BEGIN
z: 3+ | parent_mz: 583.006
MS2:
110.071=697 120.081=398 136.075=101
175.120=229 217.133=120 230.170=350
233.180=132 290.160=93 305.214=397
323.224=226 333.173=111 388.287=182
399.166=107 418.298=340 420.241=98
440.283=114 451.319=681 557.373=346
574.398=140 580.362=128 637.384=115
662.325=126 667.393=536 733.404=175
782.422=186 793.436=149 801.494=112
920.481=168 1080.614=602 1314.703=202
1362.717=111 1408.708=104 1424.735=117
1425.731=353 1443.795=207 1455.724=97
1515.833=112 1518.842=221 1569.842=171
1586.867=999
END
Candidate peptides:
- (tmtpro)-IRPFFDSEK(tmtpro) - firm
Modifications: a TMTpro tag on the N-terminus and a TMTpro tag on K9
Elemental formula: C69[13C]14H129N15[15N]4O21
Calculated mass: 1745.9962 Da
Matched intensity: 39%
Cleavages seen: 6 of 8
Source protein: Maestro heat-like repeat-containing protein family member 1 (Mroh1, E0CZ22)
Location: 1453-1461
Peak assignments: imm(F) = 120.081 | tag ion = 305.214 | b1 = 418.298 | y1 = 451.319 | b2-NH3 = 557.373 | b2 = 574.398 | y2 = 580.362 | y3 = 667.393 | y4 = 782.422 | b4-NH3 = 801.494 | b6 = 1080.614

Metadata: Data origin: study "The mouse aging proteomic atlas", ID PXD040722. Biological source: Mus musculus. Sample details: strain: C57BL/6J; genotype: wild type; mixed in run: ages 6, 15, 24 and 30 months. Protease: trypsin. Instrument for these spectra: Orbitrap Fusion Lumos.